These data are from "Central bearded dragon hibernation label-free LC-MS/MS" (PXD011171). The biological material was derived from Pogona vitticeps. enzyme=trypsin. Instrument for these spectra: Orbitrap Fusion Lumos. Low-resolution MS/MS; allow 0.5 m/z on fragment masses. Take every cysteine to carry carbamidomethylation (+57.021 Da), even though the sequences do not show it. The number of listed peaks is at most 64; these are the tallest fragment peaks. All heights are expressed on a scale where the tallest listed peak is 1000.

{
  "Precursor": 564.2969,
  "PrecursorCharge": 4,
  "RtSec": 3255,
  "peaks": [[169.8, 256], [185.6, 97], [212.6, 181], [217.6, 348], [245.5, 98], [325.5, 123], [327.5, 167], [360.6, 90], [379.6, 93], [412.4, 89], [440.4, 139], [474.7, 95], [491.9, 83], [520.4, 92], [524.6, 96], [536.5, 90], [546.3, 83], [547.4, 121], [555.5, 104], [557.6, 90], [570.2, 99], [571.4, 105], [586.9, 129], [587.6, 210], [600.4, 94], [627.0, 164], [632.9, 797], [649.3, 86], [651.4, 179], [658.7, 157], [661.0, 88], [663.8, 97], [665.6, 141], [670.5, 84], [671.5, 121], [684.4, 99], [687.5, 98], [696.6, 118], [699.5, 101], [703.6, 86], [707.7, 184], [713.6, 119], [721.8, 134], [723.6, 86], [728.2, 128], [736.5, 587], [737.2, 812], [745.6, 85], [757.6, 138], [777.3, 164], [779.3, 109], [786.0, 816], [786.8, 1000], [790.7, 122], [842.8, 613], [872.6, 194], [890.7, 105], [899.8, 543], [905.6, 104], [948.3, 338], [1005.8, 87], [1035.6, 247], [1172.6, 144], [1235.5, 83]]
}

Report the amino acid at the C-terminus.
Lysine (K).

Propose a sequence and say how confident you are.
IMDPNIVGLEHYDVARGVQK
Posterior probability: 99%

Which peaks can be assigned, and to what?
mz,ion
587.6,y5
757.6,y7
379.6,y7(2+)
872.6,y8
1035.6,y9
1172.6,y10
586.9,y10(2+)
651.4,y11(2+)
736.5,y13(2+)
786.0,y14(2+)
524.6,y14(3+)
842.8,y15(2+)
899.8,y16(2+)
948.3,y17(2+)
1005.8,y18(2+)
571.4,b5
684.4,b6
661.0,b18(3+)
703.6,b19(3+)

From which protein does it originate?
ATP synthase subunit beta (ATP5F1B, A0A6J0SV67), residues 410 to 429.

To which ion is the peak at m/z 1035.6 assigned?
Assignment for m/z 1035.6: y9, i.e. the last 9 residues (YDVARGVQK), charge 1+.

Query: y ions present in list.
y5, y7, y8, y9, y10, y11, y13, y14, y15, y16, y17 and y18.